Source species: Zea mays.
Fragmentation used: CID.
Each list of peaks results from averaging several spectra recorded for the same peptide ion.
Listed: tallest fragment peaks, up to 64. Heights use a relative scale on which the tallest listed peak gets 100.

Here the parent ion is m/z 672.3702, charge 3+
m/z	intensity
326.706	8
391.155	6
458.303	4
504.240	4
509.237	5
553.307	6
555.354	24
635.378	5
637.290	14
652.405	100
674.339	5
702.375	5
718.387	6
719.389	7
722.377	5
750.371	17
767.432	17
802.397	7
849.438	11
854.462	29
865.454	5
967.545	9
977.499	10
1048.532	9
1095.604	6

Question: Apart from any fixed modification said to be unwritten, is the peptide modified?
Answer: No reportable modification.

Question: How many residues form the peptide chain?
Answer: Length: 19 residues.

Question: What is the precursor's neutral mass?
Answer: 2014.089 Da = 3 × (m/z − 1.00728).

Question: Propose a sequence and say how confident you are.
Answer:
1) FVFDQIVAGALSDPPVALR (confident)

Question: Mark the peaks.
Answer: y6 = 652.405, y8 = 854.462, y5 = 555.354, y7 = 767.432, b6 = 750.371, b5 = 637.290, b7 = 849.438, b9 = 977.499, b10 = 1048.532, y9 = 967.545, y6 2+ = 326.706, y11 = 1095.604, int. FDQ = 391.155, b4 = 509.237, a6 = 722.377, y6-NH3 = 635.378, int. FDQI = 504.240, y4 = 458.303